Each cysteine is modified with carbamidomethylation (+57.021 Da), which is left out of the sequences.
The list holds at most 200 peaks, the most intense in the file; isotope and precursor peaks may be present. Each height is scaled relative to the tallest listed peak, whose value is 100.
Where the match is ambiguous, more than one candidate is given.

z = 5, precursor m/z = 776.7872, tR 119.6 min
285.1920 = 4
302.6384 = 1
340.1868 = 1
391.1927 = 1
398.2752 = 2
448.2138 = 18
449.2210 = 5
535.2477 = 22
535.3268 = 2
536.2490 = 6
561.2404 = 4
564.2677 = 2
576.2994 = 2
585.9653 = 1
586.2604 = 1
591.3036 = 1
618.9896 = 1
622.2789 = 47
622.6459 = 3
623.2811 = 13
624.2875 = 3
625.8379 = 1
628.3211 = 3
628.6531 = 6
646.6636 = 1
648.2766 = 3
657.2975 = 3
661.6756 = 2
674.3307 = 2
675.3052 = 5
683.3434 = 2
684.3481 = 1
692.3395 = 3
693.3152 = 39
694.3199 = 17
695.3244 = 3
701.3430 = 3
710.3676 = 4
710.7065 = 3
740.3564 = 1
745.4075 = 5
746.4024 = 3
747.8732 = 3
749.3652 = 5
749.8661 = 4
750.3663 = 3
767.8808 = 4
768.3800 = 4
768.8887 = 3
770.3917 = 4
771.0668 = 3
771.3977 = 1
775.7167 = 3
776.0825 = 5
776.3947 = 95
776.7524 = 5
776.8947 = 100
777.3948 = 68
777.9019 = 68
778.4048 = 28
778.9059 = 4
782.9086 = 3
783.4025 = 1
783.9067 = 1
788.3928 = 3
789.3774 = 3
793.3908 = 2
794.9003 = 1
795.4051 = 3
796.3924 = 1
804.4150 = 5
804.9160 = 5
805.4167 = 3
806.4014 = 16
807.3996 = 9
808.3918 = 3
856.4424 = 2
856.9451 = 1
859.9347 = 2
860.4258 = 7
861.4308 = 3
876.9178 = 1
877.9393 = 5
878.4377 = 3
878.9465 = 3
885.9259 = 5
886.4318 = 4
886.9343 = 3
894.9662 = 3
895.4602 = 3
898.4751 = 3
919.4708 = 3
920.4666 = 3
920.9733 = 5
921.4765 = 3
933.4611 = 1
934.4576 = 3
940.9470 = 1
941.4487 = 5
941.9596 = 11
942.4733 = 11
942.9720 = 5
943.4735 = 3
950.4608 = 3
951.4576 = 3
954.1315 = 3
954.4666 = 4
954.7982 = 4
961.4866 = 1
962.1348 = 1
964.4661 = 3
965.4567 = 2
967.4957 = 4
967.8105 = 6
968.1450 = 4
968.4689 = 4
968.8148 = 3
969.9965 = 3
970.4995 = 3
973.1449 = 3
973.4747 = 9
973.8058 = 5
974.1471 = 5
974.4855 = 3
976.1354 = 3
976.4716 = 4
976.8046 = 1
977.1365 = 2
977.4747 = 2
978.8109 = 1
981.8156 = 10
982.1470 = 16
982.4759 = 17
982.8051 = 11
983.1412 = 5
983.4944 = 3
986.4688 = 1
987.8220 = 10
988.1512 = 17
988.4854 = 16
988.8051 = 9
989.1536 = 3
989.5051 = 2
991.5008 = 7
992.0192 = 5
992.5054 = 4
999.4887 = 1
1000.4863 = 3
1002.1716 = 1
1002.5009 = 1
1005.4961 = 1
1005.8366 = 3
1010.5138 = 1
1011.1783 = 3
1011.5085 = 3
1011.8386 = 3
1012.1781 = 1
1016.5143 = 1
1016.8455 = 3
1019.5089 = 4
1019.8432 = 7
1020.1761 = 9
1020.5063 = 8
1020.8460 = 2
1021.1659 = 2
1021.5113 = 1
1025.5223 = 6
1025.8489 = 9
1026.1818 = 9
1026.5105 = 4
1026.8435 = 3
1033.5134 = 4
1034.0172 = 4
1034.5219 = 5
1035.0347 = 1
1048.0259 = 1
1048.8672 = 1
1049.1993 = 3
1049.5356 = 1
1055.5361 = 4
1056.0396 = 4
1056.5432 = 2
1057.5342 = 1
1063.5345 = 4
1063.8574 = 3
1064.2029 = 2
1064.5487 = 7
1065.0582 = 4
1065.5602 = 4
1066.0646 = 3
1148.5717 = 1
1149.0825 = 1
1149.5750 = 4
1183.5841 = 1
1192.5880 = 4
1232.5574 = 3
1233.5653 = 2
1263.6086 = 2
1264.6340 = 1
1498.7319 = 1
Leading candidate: [Carbamyl]-LKLHSFESHKDEIFQVQWSPHNETILASSGTDR, probability 99%
Mods: carbamylation on the N-terminus
Molecular formula: C171H259N49O55
Theoretical neutral mass: 3878.8976 Da
Error: +0.5 ppm
Bonds covered: 24 of 32
Protein match: Histone-binding protein RBBP4 (RBBP4, Q09028)
Protein's organism: Homo sapiens
Observed mass: 3878.900 Da
Explained peaks: 285.1920 is b(2), 302.6384 is y(6)-18(2+), 391.1927 is y(3), 398.2752 is b(3), 448.2138 is y(4), 449.2210 is y(4) isotope, 535.2477 is y(5), 535.3268 is b(4), 536.2490 is y(5) isotope, 622.2789 is y(6), 623.2811 is y(6) isotope, 624.2875 is y(6) 2nd isotope, 625.8379 is b(10)(2+), 628.3211 is b(15)(3+), 628.6531 is b(15)(3+) isotope, 674.3307 is b(11)-18(2+), 675.3052 is y(7)-18, 683.3434 is b(11)(2+), 692.3395 is y(13)-17(2+), 693.3152 is y(7), 694.3199 is y(7) isotope, 695.3244 is y(7) 2nd isotope, 740.3564 is y(14)-18(2+), 747.8732 is b(12)(2+), 749.3652 is y(14)(2+), 749.8661 is y(14)(2+) isotope, 750.3663 is y(14)(2+) 2nd isotope, 788.3928 is y(8)-18, 789.3774 is y(8)-17, 795.4051 is b(13)-18(2+), 804.4150 is b(13)(2+), 804.9160 is b(13)(2+) isotope, 805.4167 is b(13)(2+) 2nd isotope, 806.4014 is y(8), 807.3996 is y(8) isotope, 876.9178 is y(16)-18(2+), 877.9393 is b(14)(2+), 878.4377 is b(14)(2+) isotope, 878.9465 is b(14)(2+) 2nd isotope, 885.9259 is y(16)(2+), 886.4318 is y(16)(2+) isotope, 886.9343 is y(16)(2+) 2nd isotope, 898.4751 is b(7), 919.4708 is y(9), 933.4611 is b(15)-17(2+), 940.9470 is y(17)-18(2+), 941.4487 is y(17)-17(2+), 941.9596 is b(15)(2+), 954.1315 is b(23)(3+), 954.4666 is b(23)(3+) isotope, 954.7982 is b(23)(3+) 2nd isotope, 967.4957 is b(8)-18, 987.8220 is b(24)(3+), 988.1512 is b(24)(3+) isotope, 988.4854 is b(24)(3+) 2nd isotope, 991.5008 is b(16)(2+), 999.4887 is y(18)(2+), 1025.5223 is b(25)(3+), 1025.8489 is b(25)(3+) isotope, 1026.1818 is b(25)(3+) 2nd isotope, 1026.5105 is b(25)(3+) 3rd isotope, 1055.5361 is b(17)(2+), 1056.0396 is b(17)(2+) isotope, 1056.5432 is b(17)(2+) 2nd isotope, 1063.5345 is y(19)(2+), 1148.5717 is b(18)(2+), 1149.0825 is b(18)(2+) isotope, 1149.5750 is y(11), 1183.5841 is b(19)-17(2+), 1263.6086 is y(12)

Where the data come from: The sample derives from Homo sapiens. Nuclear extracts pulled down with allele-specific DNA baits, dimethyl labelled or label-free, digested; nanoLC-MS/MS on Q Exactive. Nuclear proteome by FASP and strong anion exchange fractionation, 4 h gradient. Conditions of this sample: strain: LoVo. Enzyme: trypsin. Tandem mass spectra were obtained by HCD.